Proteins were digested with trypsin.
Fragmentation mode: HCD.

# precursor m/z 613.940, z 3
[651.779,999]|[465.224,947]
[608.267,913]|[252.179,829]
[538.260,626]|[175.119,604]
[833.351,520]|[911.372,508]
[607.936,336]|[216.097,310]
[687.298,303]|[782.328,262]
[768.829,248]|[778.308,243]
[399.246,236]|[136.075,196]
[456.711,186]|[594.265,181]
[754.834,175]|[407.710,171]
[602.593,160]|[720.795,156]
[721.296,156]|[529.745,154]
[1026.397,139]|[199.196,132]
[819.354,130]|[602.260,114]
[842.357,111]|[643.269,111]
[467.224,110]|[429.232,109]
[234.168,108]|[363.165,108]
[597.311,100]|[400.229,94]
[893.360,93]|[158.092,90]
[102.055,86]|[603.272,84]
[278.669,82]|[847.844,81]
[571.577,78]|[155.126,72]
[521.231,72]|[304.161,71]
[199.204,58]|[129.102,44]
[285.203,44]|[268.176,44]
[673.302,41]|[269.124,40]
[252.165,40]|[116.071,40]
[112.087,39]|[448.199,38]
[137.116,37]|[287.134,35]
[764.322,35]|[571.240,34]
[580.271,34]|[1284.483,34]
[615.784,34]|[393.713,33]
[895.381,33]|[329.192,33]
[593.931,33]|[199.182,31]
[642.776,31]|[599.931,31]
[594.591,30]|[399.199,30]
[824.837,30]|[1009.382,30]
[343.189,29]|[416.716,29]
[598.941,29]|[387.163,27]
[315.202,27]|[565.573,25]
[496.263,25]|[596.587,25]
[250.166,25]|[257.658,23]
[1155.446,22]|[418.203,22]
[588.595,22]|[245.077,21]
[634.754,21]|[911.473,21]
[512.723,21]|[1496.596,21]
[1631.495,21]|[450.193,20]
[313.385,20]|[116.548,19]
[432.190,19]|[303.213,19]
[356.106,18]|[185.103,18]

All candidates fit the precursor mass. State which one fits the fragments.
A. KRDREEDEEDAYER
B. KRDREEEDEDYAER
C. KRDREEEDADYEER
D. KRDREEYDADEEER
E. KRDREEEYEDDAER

Answer: A
Matches (b and y ions) = 23 for A, 19 for B, 16 for C, 14 for D and 14 for E.

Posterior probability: 99%
Peak identities: 102.055 imm(E), 112.087 imm(R-NH3), 136.075 imm(Y), 158.092 y1-NH3, 175.119 y1, 245.077 int. ED, 268.176 b2-NH3, 278.669 b4 2+, 285.203 b2, 287.134 y2-NH3, 304.161 y2, 343.189 b5 2+, 399.199 b6-NH3 2+, 400.229 b3, 407.710 b6 2+, 450.193 y3-NH3, 456.711 b7-NH3 2+, 465.224 b7 2+, 467.224 y3, 521.231 y4-NH3, 529.745 b8 2+, 538.260 y4, 571.240 y13 3+, 594.265 b9 2+, 607.936 parent-H2O 3+, 608.267 parent-NH3 3+, 642.776 b10-H2O 2+, 643.269 b10-NH3 2+, 651.779 b10 2+, 687.298 b11 2+, 720.795 y11 2+, 721.296 y11 2+ M+1, 764.322 y6-H2O, 768.829 b12 2+, 778.308 y12 2+, 782.328 y6, 824.837 b13-NH3 2+, 833.351 b13 2+, 847.844 y13-NH3 2+, 893.360 y7-H2O, 911.372 y7, 1026.397 y8, 1155.446 y9, 1284.483 y10